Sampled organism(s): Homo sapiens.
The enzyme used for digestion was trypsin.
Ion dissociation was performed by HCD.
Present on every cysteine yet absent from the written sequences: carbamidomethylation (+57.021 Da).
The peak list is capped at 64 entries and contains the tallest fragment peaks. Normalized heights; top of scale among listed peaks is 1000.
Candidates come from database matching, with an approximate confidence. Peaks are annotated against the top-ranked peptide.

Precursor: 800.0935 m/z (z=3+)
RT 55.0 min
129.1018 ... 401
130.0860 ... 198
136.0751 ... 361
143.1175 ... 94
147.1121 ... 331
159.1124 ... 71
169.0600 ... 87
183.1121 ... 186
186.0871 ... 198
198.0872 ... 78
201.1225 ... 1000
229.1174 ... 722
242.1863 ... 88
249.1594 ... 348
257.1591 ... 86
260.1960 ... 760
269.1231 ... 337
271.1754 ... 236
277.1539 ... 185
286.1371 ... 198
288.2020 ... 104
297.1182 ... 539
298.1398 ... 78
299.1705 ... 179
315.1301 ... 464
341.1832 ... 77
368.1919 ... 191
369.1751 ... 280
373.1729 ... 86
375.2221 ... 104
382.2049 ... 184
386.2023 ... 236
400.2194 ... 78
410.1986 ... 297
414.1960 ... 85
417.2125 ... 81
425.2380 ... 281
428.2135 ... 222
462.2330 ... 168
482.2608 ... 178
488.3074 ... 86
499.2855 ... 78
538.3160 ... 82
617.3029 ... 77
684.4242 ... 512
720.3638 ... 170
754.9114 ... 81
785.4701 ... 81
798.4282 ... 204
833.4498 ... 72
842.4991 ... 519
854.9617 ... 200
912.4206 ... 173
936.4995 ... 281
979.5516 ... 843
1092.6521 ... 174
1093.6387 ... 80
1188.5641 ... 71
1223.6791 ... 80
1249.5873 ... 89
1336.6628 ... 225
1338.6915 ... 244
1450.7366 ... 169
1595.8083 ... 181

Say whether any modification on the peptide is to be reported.
No, there is none to report.

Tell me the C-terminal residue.
Lysine, symbol K.

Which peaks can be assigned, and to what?
y1-H2O (129.10), y1-NH3 (130.09), immonium Y (136.08), y1 (147.11), int. GGA (186.09), a2 (201.12), b2 (229.12), y2-H2O (242.19), int. IY-CO (249.16), y2 (260.20), int. IY (277.15), b3 (286.14), int. GGAI (299.17), int. EGGA (315.13), int. SGID (373.17), y3 (375.22), a5 (386.20), b5 (414.20), int. PVLD (425.24), y4 (488.31), y10-NH3 2+ (538.32), y6 (684.42), y14 2+ (754.91), y7 (785.47), y15 2+ (798.43), y8 (842.50), y16 2+ (854.96), y17 2+ (936.50), y9 (979.55), y10 (1092.65), y11 (1223.68), y12 (1338.69), b16-H2O (1595.81)

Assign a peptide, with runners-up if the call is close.
VEGGAIYLSGIDMIHGTPVLDIK
Match confidence: near certain

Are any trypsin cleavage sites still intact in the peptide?
Missed cleavages: none.